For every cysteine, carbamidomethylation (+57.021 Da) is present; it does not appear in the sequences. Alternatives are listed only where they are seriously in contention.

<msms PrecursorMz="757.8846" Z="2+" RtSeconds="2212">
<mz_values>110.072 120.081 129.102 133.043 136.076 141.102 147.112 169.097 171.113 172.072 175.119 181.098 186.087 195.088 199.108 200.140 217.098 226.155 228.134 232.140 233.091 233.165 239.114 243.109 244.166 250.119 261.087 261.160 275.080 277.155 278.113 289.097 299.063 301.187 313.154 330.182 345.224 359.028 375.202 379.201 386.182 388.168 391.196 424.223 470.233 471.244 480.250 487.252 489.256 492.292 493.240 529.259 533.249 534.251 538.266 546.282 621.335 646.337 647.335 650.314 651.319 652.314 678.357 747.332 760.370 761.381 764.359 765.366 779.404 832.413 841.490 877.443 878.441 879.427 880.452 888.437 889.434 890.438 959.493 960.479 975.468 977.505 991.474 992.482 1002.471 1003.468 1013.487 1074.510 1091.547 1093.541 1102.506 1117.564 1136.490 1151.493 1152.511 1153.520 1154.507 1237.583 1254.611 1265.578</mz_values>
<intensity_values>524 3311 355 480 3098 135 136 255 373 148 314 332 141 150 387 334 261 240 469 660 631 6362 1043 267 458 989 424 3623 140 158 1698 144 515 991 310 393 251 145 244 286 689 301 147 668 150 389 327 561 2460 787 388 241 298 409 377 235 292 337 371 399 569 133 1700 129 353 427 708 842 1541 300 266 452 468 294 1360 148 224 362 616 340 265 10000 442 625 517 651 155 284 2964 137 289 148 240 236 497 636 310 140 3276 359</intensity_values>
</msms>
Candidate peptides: {"FIYNPTTGEFLGR": 0.99}
Modified residues: none
Mass error: -1.2 ppm
Backbone bonds with an ion: 11 of 12
Species: Homo sapiens
Precursor neutral mass: 1513.755 Da
Order taken from the database: F1-I2
Peaks accounted for: 120.081 = imm F, 136.076 = imm Y, 171.113 = int. LG, 175.119 = y1, 181.098 = int. PT-H2O, 199.108 = int. PT, 232.140 = y2, 233.165 = a2, 250.119 = int. YN-CO, 261.160 = b2, 277.155 = int. IY, 278.113 = int. YN, 345.224 = y3, 391.196 = int. IYN, 424.223 = b3, 480.250 = y9-H2O++, 489.256 = y9++, 492.292 = y4, 538.266 = b4, 546.282 = y10++, 621.335 = y5, 678.357 = y6, 779.404 = y7, 880.452 = y8, 959.493 = y9-H2O, 960.479 = y9-NH3, 977.505 = y9, 1091.547 = y10, 1153.520 = b10-NH3, 1237.583 = y11-NH3, 1254.611 = y11

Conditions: Sample: Homo sapiens. Conditions of this sample: run type: fraction series; strain: Hep3B; material: cells; health: hepatocellular carcinoma; method: Q Exactive, data-dependent LC-MS/MS; fraction: fraction 16. How were the ions fragmented? By HCD.